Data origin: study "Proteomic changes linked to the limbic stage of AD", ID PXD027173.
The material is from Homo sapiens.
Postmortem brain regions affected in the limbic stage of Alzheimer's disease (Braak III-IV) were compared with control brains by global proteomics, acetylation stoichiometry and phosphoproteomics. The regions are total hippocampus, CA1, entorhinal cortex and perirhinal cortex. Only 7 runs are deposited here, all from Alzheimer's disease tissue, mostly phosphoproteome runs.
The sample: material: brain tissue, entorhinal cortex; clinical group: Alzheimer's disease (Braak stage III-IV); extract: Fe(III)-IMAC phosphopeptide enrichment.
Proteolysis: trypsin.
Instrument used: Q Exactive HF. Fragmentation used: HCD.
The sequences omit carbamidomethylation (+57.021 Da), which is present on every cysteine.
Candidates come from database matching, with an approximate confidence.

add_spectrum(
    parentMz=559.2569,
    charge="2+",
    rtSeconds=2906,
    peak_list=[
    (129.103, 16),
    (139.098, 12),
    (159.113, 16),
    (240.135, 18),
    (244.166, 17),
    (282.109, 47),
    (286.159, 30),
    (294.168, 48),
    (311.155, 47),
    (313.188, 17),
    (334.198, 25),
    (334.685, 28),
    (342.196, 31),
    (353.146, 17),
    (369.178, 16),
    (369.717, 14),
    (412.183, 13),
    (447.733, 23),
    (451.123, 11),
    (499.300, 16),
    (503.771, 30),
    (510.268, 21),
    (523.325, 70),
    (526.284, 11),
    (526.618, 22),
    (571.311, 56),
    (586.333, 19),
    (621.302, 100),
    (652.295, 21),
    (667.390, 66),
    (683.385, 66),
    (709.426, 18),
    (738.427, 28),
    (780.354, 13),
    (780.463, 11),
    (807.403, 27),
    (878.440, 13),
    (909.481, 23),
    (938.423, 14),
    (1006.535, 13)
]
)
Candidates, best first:
  S[+79.9663]PDAPGGLPAR (prob. 60%)
Observed mass: 1116.499 Da
Annotated peaks: [(282.11, "b3-H3PO4"), (334.20, "y7 2+"), (353.15, "b4-H3PO4"), (369.72, "y8 2+"), (451.12, "b4"), (510.27, "p-H3PO4 2+"), (667.39, "y7"), (738.43, "y8")]